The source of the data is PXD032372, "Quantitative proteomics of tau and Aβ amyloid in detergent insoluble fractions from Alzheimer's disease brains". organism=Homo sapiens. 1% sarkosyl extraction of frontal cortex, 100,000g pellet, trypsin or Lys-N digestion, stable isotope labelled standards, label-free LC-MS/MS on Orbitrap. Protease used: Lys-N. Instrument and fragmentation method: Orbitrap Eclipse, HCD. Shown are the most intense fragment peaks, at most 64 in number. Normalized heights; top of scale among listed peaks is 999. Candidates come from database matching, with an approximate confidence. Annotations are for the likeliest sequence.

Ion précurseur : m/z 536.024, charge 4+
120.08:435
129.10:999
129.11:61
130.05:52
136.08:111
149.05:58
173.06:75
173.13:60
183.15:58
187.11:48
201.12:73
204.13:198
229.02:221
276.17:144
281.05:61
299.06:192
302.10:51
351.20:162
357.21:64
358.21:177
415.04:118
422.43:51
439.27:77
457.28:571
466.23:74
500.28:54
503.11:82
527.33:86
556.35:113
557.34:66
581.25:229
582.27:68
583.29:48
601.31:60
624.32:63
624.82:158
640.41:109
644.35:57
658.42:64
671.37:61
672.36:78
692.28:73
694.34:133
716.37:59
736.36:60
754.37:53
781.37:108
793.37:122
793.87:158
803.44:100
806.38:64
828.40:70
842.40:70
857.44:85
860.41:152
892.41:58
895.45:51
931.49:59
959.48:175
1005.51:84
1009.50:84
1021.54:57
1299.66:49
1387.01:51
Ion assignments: 204.13 y2 +KG, 351.20 y3 +F, 466.23 y4 +D, 694.34 y6 +LD, 781.37 y7 +S, 793.37 y14++, 358.21 b4, 457.28 b5 +V, 556.35 b6 +V, 671.37 b7 +N[Deamidated], 857.44 b9 +GE, 624.32 b12++ +FKD, 187.11 y2-NH3, 439.27 b5-H2O, 302.10 internal N[Deamidated]GE, 357.21 internal KDL, 120.08 immonium F, 793.87 y14++ 13C
Best hit: KGTAVVN[Deamidated]GEFKDLSLDDFKG (prob. 98%)
Mods: deamidation on N7; Backbone bonds with an ion: 11 of 19; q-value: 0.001; Taxon: Homo sapiens; Neutral mass: 2140.067 Da; Residues the ladder does not order: K1-A4, G8-E9, F10-D12, L15-D16, K19-G20